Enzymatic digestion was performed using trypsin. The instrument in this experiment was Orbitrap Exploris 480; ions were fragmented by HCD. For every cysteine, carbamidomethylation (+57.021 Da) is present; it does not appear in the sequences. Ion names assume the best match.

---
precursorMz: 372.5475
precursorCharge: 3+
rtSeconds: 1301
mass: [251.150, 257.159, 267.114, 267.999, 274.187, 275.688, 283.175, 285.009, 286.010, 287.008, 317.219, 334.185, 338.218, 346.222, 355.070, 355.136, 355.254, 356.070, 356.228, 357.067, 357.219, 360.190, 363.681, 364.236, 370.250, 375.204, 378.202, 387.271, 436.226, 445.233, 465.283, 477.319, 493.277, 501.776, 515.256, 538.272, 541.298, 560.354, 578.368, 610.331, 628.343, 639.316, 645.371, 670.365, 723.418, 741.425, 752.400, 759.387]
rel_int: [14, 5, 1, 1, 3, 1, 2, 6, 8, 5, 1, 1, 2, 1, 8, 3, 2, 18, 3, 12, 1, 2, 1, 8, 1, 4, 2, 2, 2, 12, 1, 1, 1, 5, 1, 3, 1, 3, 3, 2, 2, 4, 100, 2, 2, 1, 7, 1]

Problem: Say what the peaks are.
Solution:
375.204  y3
538.272  y4
639.316  y5
752.400  y6
445.233  y7²⁺
501.776  y8²⁺
364.236  b3
477.319  b4
578.368  b5
741.425  b6
436.226  y7-H2O²⁺
346.222  b3-H2O
560.354  b5-H2O
723.418  b6-H2O
360.190  int LTY-H2O
378.202  int LTY
465.283  int IHLT

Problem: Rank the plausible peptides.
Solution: LIHLTYMPK
Confidence in the match: 0.99